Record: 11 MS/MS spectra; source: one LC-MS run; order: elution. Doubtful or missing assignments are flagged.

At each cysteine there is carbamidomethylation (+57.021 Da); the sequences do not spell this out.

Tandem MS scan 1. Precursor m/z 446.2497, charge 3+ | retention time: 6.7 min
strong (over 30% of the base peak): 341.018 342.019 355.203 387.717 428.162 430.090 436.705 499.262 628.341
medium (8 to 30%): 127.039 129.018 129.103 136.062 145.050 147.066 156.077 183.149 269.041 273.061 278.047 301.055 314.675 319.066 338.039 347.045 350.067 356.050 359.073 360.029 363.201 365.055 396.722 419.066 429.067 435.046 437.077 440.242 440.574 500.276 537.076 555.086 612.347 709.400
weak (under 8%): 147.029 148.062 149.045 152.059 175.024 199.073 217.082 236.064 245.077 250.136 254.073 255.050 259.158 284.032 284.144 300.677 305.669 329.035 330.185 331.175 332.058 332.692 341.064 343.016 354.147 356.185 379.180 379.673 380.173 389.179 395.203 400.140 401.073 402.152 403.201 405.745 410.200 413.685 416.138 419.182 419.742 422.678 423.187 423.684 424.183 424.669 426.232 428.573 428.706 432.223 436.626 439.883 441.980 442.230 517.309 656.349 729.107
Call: IRETQPISKQH
Conf.: confident, 99%
Fragment annotation: y1 (156.08), y4 (499.26), y4 2+ (250.14), y5 (612.35), y6 (709.40), y6 2+ (355.20), b5 (628.34), b5 2+ (314.68), b6 2+ (363.20), b7 2+ (419.74), y3-NH3 (395.20), b5-H2O 2+ (305.67), parent-H2O 3+ (440.24), parent-NH3 3+ (440.57)

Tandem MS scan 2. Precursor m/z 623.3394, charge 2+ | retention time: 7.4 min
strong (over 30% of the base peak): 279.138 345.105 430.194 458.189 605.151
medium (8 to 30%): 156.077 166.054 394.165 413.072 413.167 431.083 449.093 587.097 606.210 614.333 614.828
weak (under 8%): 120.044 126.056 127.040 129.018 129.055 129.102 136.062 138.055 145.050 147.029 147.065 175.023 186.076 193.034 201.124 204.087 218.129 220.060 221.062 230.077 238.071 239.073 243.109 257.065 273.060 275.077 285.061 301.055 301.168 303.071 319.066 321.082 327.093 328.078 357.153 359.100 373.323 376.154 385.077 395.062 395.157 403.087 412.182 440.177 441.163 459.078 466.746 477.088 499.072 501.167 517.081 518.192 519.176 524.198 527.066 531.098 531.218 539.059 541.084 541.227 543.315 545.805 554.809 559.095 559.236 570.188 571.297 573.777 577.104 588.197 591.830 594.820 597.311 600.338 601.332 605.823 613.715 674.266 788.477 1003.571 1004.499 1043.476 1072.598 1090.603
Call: IKNRLYTNSH
Conf.: confident, 99%
Fragment annotation: y1 (156.08), y2 (243.11), y3 (357.15), y8 (1004.50), b6 (788.48), b8 (1003.57), b9 (1090.60), b9 2+ (545.81), b9-H2O (1072.60), parent-H2O 2+ (614.33), parent-NH3 2+ (614.83)

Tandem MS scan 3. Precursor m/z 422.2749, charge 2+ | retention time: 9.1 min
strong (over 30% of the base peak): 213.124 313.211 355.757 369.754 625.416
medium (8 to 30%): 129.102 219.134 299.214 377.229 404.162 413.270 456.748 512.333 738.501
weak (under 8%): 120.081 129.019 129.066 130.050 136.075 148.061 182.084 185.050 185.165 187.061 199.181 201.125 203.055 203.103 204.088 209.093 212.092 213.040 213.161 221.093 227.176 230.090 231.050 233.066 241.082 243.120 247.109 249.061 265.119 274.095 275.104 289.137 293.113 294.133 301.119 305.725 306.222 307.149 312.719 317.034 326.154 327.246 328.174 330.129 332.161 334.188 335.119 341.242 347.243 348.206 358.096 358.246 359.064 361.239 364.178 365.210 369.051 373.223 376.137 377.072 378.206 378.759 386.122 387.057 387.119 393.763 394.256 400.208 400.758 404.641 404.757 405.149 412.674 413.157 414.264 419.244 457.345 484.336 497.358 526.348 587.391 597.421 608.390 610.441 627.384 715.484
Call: GAKRVIIS
Conf.: confident, 98%
Fragment annotation: y2 (219.13), y5 (587.39), y6 (715.48), y6 2+ (358.25), y7 2+ (393.76), b2 (129.07), b5 (512.33), b6 (625.42), b6 2+ (313.21), b7 (738.50), b7 2+ (369.75), y2-H2O (201.13), y4-H2O (413.27), b6-NH3 (608.39), b7-NH3 2+ (361.24), a5 (484.34), a6 (597.42), internal KRVI (497.36)

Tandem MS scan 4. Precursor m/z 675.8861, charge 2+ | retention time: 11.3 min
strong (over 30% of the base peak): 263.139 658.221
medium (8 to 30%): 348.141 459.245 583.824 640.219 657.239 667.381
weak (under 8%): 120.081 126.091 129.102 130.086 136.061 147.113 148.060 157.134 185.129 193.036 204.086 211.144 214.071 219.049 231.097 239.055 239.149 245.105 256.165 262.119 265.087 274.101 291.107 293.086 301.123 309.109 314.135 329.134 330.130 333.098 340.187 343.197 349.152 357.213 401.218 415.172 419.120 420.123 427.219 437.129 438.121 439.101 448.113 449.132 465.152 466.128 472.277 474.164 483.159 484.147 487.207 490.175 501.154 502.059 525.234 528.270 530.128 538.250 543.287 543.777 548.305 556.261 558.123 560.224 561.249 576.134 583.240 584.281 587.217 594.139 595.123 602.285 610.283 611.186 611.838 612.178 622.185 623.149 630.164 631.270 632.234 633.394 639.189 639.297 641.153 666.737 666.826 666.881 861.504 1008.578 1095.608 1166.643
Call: ALASFEVEKTKK
Conf.: probable, 90%
Fragment annotation: y1 (147.11), y5 (633.39), y7 (861.50), y8 (1008.58), y9 (1095.61), y9 2+ (548.31), y10 (1166.64), y10 2+ (583.82), b2 (185.13), b3 (256.17), b4 (343.20), y1-H2O (129.10), y1-NH3 (130.09), a2 (157.13), parent-H2O 2+ (666.88), imm. F (120.08), parent-H2O 2+ 13C (667.38)

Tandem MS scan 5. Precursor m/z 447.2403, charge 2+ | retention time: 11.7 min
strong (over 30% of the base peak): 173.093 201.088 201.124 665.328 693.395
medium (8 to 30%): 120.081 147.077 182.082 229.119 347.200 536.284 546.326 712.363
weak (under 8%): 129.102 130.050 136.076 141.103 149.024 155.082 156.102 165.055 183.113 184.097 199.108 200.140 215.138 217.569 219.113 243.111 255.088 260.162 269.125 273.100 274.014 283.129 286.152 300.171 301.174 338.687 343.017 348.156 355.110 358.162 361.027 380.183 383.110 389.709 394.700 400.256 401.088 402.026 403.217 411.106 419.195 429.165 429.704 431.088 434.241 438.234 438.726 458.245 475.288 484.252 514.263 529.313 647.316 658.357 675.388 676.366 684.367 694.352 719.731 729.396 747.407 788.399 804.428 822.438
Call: AEFAKSLQ
Conf.: confident, 99%
Fragment annotation: y1 (147.08), y2 (260.16), y4 (475.29), y5 (546.33), y6 (693.40), y7 (822.44), b2 (201.09), b3 (348.16), b4 (419.20), b7 (747.41), y1-NH3 (130.05), y6-H2O (675.39), y6-NH3 (676.37), y6-NH3 2+ (338.69), y7-H2O (804.43), b7-H2O (729.40), a2 (173.09), parent-H2O 2+ (438.23), parent-NH3 2+ (438.73), internal AKSL (400.26), internal FAKS (434.24), imm. F (120.08)

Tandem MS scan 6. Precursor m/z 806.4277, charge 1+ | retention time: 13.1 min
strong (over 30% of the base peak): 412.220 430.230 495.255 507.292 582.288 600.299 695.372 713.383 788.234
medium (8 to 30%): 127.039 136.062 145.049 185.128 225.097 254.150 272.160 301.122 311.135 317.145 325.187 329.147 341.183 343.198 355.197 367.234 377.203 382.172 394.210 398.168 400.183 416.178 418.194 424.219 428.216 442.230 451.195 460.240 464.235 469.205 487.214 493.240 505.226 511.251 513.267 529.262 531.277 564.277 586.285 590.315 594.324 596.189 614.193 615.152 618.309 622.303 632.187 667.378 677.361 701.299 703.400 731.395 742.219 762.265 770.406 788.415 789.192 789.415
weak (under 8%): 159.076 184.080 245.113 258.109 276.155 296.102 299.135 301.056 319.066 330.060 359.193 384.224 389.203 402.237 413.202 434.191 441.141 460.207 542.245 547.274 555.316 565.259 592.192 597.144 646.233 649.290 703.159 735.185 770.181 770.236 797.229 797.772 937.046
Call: AISASTSLG
Conf.: confident, 98%
Fragment annotation: y3 (276.16), y4 (377.20), y5 (464.24), y7 (622.30), b2 (185.13), b3 (272.16), b4 (343.20), b5 (430.23), b6 (531.28), b7 (618.31), b8 (731.40), y4-H2O (359.19), b4-H2O (325.19), b5-H2O (412.22), b6-H2O (513.27), b7-H2O (600.30), b8-H2O (713.38), a5 (402.24), a7 (590.32), a8 (703.40), parent-H2O (788.42), internal STSL (389.20)

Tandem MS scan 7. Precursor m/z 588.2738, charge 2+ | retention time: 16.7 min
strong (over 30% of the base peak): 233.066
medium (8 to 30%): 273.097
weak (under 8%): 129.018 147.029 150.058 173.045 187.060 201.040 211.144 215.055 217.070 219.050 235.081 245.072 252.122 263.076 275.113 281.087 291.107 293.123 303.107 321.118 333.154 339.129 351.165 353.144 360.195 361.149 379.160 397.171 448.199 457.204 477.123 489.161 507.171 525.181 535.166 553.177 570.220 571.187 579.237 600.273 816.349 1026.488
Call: DDGRGVSEPLM
Conf.: likely, 80%
Could also be: another sequence or form (unlikely, 20%)
Fragment annotation: y1 (150.06), y3 (360.20), b6 (600.27), b8 (816.35), b9 2+ (457.20), b10 (1026.49), b9-H2O 2+ (448.20)

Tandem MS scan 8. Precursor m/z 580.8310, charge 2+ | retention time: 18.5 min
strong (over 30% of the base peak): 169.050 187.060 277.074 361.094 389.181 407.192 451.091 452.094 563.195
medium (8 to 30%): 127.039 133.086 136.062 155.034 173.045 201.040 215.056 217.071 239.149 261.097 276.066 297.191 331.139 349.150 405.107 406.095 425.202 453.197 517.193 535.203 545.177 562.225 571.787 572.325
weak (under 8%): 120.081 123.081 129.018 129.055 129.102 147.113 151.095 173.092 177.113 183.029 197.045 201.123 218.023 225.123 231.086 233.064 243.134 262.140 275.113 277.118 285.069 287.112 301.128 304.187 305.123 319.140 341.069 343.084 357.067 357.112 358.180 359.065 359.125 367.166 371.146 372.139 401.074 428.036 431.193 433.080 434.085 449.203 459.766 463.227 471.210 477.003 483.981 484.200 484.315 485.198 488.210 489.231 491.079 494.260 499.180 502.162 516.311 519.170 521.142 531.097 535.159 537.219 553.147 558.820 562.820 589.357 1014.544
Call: [Acetyl]-SLSNKLTLDK
Conf.: possible, 40%
Could also be: another sequence or form (possible, 60%)
Fragment annotation: y1 (147.11), y2 (262.14), y5 (589.36), y8 2+ (459.77), y9 2+ (516.31), b2 (243.13), b9 (1014.54), y1-H2O (129.10), b2-H2O (225.12)

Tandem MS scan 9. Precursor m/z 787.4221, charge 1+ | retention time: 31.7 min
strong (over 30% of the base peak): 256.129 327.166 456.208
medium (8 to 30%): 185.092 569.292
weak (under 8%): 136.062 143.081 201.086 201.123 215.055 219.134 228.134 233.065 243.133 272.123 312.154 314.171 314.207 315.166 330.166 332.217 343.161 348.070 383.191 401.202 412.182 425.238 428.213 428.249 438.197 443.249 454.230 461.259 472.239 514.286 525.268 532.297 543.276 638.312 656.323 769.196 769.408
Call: [Acetyl]-AAAAELSL
Conf.: confident, 99%
Fragment annotation: y2 (219.13), y3 (332.22), y4 (461.26), y5 (532.30), b2 (185.09), b3 (256.13), b4 (327.17), b5 (456.21), b6 (569.29), b7 (656.32), y2-H2O (201.12), y3-H2O (314.21), y4-H2O (443.25), y5-H2O (514.29), b5-H2O (438.20), b7-H2O (638.31), a3 (228.13), a5 (428.21), parent-H2O (769.41), internal AA (143.08), internal AE (201.09), internal EL (243.13), internal AAE (272.12), internal ELS-H2O (312.15), internal AEL (314.17), internal ELS (330.17), internal AAAE (343.16), internal AELS (401.20)

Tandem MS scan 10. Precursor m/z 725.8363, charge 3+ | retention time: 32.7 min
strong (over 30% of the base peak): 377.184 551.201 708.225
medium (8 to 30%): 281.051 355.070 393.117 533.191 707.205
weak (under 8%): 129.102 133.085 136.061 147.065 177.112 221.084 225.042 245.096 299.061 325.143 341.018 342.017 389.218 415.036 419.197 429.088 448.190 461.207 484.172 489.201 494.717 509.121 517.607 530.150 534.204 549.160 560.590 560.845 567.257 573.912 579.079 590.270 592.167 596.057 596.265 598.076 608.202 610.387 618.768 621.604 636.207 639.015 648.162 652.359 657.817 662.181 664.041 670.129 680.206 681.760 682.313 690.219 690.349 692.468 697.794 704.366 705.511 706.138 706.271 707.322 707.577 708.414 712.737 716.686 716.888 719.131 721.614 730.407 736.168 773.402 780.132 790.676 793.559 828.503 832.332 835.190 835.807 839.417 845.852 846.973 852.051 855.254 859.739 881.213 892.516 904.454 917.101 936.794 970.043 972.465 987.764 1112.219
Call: unassigned

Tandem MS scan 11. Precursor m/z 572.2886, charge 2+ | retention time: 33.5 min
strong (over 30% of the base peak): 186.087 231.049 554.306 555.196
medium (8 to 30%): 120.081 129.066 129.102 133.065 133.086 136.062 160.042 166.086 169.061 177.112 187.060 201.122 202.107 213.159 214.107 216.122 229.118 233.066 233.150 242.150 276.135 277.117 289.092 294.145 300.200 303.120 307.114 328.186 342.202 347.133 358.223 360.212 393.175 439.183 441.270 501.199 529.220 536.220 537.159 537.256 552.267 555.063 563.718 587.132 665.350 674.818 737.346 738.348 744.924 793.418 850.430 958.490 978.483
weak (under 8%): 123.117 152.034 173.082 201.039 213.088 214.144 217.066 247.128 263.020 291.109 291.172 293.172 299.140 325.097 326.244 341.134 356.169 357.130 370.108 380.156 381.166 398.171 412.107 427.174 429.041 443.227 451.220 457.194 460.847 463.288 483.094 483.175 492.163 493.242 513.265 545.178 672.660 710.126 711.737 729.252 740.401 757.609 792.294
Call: GQPDPELLQF
Conf.: confident, 99%
Fragment annotation: y1 (166.09), y2 (294.15), y8 (958.49), b2 (186.09), b4 (398.17), b7 (737.35), b8 (850.43), b9 (978.48), y2-H2O (276.14), y2-NH3 (277.12), b2-NH3 (169.06), b4-H2O (380.16), imm. F (120.08)

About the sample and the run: Sample source (organism): Homo sapiens. The sample: strain: A375; material: melanoma cells; extract: MHC class I immunopeptides (mild acid elution); method: Orbitrap Astral, data dependent acquisition. No digest: the peptides were measured without adding a protease. The method of fragmentation was HCD.